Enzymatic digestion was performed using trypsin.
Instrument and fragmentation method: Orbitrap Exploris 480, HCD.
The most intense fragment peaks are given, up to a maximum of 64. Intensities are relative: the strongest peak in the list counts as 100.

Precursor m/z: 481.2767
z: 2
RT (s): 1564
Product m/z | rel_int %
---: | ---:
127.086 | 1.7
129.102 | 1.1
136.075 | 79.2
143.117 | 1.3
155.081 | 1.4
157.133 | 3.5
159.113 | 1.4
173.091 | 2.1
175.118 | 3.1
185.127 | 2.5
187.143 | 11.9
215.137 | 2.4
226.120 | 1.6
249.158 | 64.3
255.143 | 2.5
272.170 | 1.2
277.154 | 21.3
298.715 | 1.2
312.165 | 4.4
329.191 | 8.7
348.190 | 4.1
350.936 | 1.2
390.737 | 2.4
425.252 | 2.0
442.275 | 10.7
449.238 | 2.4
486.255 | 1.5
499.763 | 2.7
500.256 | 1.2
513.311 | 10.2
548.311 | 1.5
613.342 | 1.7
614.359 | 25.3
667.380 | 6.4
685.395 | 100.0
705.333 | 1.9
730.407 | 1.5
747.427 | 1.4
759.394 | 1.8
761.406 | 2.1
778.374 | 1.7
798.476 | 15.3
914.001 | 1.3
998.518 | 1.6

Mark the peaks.
GP-CO internal = 127.09; Imm-Y = 136.08; GP internal = 155.08; LA-CO internal = 157.13; AT internal = 173.09; y1 = 175.12; LA internal = 185.13; a2 = 249.16; y2-NH3 = 255.14; y2 = 272.17; b2 = 277.15; y3-NH3 = 312.17; y3 = 329.19; b3 = 348.19; y8-H2O++ = 390.74; y4-NH3 = 425.25; y4 = 442.28; b4 = 449.24; y5 = 513.31; y6 = 614.36; y7-H2O = 667.38; y7 = 685.40; y8 = 798.48

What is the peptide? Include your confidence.
YLATALGPR
Estimated probability: 99%
Could also be: none in contention

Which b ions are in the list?
b2, b3 and b4.

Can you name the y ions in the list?
y1, y2, y3, y4, y5, y6, y7 and y8.

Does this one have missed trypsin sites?
No missed cleavages.